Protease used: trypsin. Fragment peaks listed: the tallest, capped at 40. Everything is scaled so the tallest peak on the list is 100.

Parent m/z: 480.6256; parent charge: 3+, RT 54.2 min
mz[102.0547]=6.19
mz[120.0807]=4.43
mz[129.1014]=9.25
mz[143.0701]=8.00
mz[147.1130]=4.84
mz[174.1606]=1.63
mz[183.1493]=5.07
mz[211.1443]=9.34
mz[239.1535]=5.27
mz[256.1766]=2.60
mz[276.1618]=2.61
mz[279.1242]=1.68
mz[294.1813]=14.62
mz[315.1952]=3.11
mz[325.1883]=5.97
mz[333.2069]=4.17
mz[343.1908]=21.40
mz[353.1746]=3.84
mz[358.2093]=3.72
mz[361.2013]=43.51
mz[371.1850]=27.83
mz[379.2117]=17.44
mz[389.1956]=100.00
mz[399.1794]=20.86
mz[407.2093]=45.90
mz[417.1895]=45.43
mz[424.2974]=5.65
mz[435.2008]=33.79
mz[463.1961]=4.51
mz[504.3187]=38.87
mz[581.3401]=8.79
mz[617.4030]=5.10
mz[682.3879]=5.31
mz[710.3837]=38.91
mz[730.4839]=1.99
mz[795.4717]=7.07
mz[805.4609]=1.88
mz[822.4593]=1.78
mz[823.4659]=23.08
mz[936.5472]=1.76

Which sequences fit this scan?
{"VRPVEELIPLFK": "99%"}

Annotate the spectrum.
710.3837 → b6
504.3187 → y4
823.4659 → b7
294.1813 → y2
129.1014 → y1-H2O
581.3401 → b5
795.4717 → a7
102.0547 → imm. E
682.3879 → a6
239.1535 → b2-NH3
617.4030 → y5
147.1130 → y1
120.0807 → b2-NH3(2+)
256.1766 → b2
730.4839 → y6
805.4609 → b7-H2O
936.5472 → b8

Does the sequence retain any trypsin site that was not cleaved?
It has none.

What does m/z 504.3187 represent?
At m/z 504.3187 the ion is y4, which denotes the last 4 residues (PLFK), charge 1+.

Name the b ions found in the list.
b2, b5, b6, b7 and b8.